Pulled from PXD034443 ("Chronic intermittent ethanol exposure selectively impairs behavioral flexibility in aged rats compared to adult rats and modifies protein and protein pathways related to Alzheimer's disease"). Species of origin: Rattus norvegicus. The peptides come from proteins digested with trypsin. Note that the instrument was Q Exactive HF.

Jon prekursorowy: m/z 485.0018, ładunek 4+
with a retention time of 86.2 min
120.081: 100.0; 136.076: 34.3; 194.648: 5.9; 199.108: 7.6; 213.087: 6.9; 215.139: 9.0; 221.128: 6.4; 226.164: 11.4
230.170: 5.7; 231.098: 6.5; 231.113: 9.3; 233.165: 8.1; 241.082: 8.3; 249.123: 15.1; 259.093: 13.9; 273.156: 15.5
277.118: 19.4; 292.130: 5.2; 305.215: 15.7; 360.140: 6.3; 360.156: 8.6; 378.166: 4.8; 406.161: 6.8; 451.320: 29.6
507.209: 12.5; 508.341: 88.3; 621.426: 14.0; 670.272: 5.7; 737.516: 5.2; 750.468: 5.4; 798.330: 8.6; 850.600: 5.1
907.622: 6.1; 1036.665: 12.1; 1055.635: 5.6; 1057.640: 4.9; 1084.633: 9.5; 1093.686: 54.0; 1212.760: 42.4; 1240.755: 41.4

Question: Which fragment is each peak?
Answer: 451.320 [y1 +K(+304.21)], 226.164 [y1^2], 508.341 [y2 +G], 621.426 [y3 +L], 750.468 [y4 +E], 249.123 [b2 +FT], 378.166 [b3 +E], 507.209 [b4 +E], 670.272 [b5 +Y], 798.330 [b6 +Q], 231.113 [b2-18], 360.156 [b3-18], 221.128 [a2], 213.087 [int TE-18], 231.098 [int TE], 241.082 [int EE-18], 259.093 [int EE], 277.118 [int FE], 292.130 [int YQ], 360.140 [int TEE], 406.161 [int FEE], 120.081 [immonium F], 136.076 [immonium Y], 305.215 [intact tag]

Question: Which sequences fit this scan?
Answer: {"FTEEYQLFEELGK(+304.21)": "very high, 99%"}

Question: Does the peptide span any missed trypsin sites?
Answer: Missed sites: 0.

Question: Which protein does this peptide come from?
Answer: Calcium/calmodulin-dependent protein kinase type II subunit alpha (Camk2a, P11275), residues 9 to 21.